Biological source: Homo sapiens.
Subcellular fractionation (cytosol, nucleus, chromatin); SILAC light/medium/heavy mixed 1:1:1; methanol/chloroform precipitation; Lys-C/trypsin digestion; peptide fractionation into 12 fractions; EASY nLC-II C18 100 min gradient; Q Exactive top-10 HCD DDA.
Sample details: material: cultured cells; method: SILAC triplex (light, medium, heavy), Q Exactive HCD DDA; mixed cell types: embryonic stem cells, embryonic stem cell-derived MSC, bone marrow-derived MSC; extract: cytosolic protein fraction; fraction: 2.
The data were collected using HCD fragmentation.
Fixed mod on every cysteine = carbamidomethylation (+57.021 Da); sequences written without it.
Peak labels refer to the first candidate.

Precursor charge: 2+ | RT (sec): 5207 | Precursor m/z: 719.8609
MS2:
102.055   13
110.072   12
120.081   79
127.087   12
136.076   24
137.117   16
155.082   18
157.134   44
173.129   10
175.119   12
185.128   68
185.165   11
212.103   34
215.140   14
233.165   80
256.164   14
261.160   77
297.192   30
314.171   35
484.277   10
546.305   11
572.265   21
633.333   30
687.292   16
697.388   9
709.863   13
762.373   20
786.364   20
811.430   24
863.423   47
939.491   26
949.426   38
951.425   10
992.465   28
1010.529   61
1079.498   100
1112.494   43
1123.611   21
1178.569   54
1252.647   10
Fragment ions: y1 (175.119), y5 (546.305), y6 (633.333), y7 (762.373), y8 (863.423), y9 (992.465), y10 (1079.498), y11 (1178.569), b2 (261.160), a2 (233.165), E immonium (102.055), F immonium (120.081)
Sequences that fit:
- FLVSETESGNISR (confident)
Calculated mass: 1437.7100 Da
Precursor error: -1.9 ppm
Explained intensity: 45%
Bond coverage: 8 of 12
Order not shown by the fragments: F1-L2, G9-S12